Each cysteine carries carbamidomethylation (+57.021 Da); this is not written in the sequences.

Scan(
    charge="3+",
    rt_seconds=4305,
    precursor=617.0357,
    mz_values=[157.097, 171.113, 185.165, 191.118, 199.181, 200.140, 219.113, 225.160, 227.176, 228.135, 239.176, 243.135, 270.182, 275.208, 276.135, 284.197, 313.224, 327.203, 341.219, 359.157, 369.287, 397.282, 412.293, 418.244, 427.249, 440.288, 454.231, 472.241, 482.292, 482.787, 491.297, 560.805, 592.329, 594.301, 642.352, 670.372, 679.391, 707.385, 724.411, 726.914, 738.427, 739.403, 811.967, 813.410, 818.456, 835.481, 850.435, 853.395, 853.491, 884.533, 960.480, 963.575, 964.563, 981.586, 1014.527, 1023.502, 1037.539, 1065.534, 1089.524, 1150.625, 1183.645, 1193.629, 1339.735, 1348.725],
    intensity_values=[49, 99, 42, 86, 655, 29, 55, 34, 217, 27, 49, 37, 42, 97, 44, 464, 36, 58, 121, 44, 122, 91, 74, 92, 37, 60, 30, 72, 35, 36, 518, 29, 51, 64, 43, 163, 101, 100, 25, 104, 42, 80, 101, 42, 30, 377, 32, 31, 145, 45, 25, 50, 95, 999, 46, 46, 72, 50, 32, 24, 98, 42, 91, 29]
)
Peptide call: IIGLIGVSDPPRENIKK [99%]
Elemental formula: C83H145N23O24 | Calculated monoisotopic mass: 1848.0833 Da | Precursor error: +1.1 ppm | Matched intensity: 69% | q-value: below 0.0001 | Protein: Heavy metal translocating P-type ATPase (HMPREF0397_1123, D5RD38) | Residues: 546-562 | Organism: Fusobacterium nucleatum | Order taken from the database: G6-V7, S8-D9, P11-I15
Peaks accounted for: 157.097 internal GV, 171.113 internal IG, 199.181 a2, 200.140 internal NI-CO, 227.176 b2, 228.135 internal NI, 270.182 internal IGV, 275.208 y2, 284.197 b3, 341.219 internal GLIG, 359.157 internal GVSD, 369.287 a4, 397.282 b4, 482.292 y8-H2O²⁺, 482.787 y8-NH3²⁺, 491.297 y8²⁺, 592.329 y10²⁺, 594.301 internal PPREN, 670.372 y12²⁺, 707.385 internal PPRENI, 726.914 y13²⁺, 738.427 internal PRENIK, 811.967 y15²⁺, 884.533 y7, 963.575 y8-H2O, 964.563 y8-NH3, 981.586 y8, 1183.645 y10, 1339.735 y12

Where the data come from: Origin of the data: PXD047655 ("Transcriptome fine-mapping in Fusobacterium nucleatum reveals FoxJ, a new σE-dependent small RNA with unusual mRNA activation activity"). The sample is from Fusobacterium nucleatum subsp. nucleatum ATCC 23726. Sample details: strain: ATCC 23726; material: cells; genome: NZ_CP028109.1. Proteolysis: trypsin. The instrument in this experiment was Orbitrap Fusion; ions were fragmented by HCD.